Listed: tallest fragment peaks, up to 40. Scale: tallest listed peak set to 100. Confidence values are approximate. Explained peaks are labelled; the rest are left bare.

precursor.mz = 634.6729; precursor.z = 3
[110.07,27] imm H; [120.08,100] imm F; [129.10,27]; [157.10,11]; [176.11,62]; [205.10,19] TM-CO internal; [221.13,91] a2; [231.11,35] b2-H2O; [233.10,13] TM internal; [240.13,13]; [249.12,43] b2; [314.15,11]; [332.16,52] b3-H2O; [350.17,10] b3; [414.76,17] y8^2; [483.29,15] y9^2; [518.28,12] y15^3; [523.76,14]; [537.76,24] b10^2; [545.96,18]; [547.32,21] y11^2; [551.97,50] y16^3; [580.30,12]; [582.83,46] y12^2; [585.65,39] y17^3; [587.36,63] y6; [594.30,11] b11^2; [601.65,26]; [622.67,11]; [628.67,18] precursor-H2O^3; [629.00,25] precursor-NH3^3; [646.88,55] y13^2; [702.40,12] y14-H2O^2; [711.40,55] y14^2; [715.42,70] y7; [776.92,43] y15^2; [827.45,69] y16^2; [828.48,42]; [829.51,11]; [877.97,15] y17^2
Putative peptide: FTTMEKAGAHLQGGAKRV [very strong]
Modified residues: none; Formula: C82H136N26O24S; Error: +1.4 ppm; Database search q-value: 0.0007; From protein: Glyceraldehyde-3-phosphate dehydrogenase (GAPDH, P04406); Protein positions: 102-119; Neutral mass: 1900.997 Da; Order taken from the database: G8-A9, G13-V18

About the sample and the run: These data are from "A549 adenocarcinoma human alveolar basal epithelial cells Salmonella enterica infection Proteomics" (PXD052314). Organisms in this study: Escherichia coli and Homo sapiens. Experimental condition: strain: A549; material: cells. Digestion: none; peptides measured without protease treatment. The fragmentation method was HCD, and the measurements were made on Orbitrap Exploris 480.